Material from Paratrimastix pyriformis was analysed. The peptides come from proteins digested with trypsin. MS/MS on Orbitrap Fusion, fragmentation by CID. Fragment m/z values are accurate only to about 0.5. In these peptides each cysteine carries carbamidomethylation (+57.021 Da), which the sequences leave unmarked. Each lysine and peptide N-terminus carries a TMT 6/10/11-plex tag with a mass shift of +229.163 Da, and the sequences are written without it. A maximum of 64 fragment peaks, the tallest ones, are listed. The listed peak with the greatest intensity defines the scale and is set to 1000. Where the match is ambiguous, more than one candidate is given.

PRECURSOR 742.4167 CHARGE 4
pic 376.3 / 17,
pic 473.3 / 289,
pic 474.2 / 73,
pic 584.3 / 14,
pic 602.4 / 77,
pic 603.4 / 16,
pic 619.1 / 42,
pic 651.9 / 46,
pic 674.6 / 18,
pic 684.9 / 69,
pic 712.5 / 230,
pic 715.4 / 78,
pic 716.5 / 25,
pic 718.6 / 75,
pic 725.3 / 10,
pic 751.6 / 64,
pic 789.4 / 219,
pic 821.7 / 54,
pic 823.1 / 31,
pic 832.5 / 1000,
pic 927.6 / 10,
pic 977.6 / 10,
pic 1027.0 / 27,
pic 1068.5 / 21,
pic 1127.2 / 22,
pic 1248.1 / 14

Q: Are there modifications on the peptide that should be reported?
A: No reportable modification.

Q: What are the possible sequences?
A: EHPDGKDYLQPDVVTVLEPK
Confidence: 0.99

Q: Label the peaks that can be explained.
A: 376.3 -> y1, 473.3 -> y2, 474.2 -> y2 M+1, 602.4 -> y3, 603.4 -> y3 M+1, 651.9 -> b13+++, 684.9 -> b14+++, 712.5 -> b15-H2O+++, 715.4 -> y4, 716.5 -> y4 M+1, 751.6 -> b16+++, 789.4 -> b17+++, 821.7 -> b10++, 832.5 -> b18+++, 1027.0 -> b14++

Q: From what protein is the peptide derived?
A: 40S ribosomal protein S3 (PAPYR_4798, A0ABQ8ULE9), residues 197 to 216.